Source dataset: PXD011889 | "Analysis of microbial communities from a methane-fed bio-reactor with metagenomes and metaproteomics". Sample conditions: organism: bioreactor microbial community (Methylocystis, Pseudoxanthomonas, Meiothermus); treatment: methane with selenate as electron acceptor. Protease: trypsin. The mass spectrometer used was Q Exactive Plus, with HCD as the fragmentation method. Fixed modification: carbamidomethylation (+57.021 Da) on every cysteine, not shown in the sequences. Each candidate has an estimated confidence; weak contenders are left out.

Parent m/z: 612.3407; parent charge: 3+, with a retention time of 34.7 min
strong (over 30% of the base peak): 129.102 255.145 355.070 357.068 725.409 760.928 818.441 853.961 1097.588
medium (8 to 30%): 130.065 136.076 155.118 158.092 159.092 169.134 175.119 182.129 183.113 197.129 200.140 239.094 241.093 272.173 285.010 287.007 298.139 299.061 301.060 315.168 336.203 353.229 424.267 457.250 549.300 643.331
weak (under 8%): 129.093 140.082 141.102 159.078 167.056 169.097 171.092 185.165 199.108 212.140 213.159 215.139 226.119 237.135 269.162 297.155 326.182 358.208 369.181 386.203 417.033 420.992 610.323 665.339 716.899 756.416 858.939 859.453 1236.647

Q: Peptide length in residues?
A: The peptide is 16 residues long.

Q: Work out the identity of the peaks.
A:
* 175.119 = y1
* 272.173 = y2
* 457.250 = y4
* 643.331 = y5
* 756.416 = y6
* 1097.588 = y9
* 549.300 = y9²⁺
* 725.409 = y12²⁺
* 760.928 = y13²⁺
* 818.441 = y14²⁺
* 853.961 = y15²⁺
* 200.140 = b2
* 315.168 = b3
* 386.203 = b4
* 158.092 = y1-NH3
* 255.145 = y2-NH3
* 326.182 = y3-NH3
* 716.899 = y12-NH3²⁺
* 182.129 = b2-H2O
* 183.113 = b2-NH3
* 297.155 = b3-H2O
* 298.139 = b3-NH3
* 369.181 = b4-NH3
* 358.208 = a4
* 141.102 = internal-AP-CO
* 169.097 = internal-AP
* 169.134 = internal-PV-CO
* 197.129 = internal-PV
* 353.229 = internal-PVR
* 424.267 = internal-APVR
* 159.092 = imm. W

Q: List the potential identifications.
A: KADAPVRPPFLWNAPR
Conf.: 99%

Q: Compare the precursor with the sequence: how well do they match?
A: With a calculated m/z of 612.3407, the error comes to 0.0 ppm.